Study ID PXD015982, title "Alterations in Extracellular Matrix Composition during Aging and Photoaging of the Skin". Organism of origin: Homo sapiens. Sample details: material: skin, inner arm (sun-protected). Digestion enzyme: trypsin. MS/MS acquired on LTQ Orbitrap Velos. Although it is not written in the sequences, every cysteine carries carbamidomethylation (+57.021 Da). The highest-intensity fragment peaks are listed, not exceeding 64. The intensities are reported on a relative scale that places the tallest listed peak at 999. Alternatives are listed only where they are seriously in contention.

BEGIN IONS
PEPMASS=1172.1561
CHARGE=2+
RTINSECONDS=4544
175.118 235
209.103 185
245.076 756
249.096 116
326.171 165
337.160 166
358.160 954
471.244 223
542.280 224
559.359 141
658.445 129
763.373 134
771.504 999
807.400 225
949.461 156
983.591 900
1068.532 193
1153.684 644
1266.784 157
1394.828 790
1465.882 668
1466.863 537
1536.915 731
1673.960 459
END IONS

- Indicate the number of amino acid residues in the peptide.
  23 residues long.

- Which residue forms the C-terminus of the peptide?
  The residue is arginine (R).

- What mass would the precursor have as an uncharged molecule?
  2342.298 Da. Working: subtract the proton mass 1.00728 from the m/z, then multiply by 2.

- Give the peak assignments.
  y7: 771.504
b3: 358.160
y9: 983.591
y14: 1394.828
b2: 245.076
y16: 1536.915
y15: 1465.882
y11: 1153.684
y17: 1673.960
y1: 175.118
b7: 807.400
b5: 542.280
b4: 471.244
internal-HA: 209.103
internal-AQH: 337.160
internal-LPD: 326.171
y12: 1266.784
b9: 949.461
y5: 559.359

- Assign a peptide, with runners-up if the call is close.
  1. DELLAQHAAGALGLPDLVAVLTR (0.99)

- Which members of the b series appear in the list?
  b2, b3, b4, b5, b7 and b9.

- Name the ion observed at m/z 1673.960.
  mz=1673.960; ion=y17; description=the last 17 residues (HAAGALGLPDLVAVLTR), charge 1+

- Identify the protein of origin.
  Epiplakin (EPPK1, P58107), residues 2674 to 2696.

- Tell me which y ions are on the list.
  y1, y5, y7, y9, y11, y12, y14, y15, y16 and y17.